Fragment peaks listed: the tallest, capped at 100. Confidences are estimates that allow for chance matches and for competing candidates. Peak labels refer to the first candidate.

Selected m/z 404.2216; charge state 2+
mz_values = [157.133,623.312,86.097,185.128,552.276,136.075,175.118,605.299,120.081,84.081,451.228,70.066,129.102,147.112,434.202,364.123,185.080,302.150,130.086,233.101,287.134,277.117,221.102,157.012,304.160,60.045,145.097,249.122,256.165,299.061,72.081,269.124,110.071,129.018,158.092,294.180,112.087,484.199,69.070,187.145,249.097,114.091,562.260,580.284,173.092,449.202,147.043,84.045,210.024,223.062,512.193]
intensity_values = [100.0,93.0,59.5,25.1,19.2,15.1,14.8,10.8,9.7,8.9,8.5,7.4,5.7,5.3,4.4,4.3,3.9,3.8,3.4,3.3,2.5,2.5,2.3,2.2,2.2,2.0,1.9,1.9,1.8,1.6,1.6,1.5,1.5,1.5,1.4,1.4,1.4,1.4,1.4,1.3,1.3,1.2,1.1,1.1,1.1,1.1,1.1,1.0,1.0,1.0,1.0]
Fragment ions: 84.045: imm(E-H2O) | 86.097: imm(L/I) | 112.087: imm(R-NH3) | 120.081: imm(F) | 145.097: internal AT-CO | 157.133: a2 | 158.092: y1-NH3 | 173.092: internal AT | 175.118: y1 | 185.128: b2 | 249.122: internal TF | 256.165: b3 | 277.117: internal FE | 287.134: y2-NH3 | 304.160: y2 | 434.202: y3-NH3 | 449.202: internal ATFE | 451.228: y3 | 552.276: y4 | 605.299: y5-H2O | 623.312: y5
Proposed peptides: {"AIATFER": "99%"}
Mass error: -0.0 ppm
Backbone bonds with an ion: 5 of 6
Neutral mass: 806.429 Da

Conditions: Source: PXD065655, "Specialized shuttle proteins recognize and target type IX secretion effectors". Organism: Flavobacterium johnsoniae. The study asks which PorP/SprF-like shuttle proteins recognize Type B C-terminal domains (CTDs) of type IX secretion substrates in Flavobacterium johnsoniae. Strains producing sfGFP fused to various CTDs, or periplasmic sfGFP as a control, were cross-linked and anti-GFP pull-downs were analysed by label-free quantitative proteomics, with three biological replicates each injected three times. The sample: strain: CJ1827 (streptomycin-resistant derivative of ATCC 17061); material: cell lysate; medium: Casitone Yeast Extract (CYE); extract: anti-GFP co-immunoprecipitation after DSSO cross-linking. The proteins underwent trypsin digestion. Data acquired on Q Exactive Plus. The software merged each recognised isotope cluster into one peak at charge 1.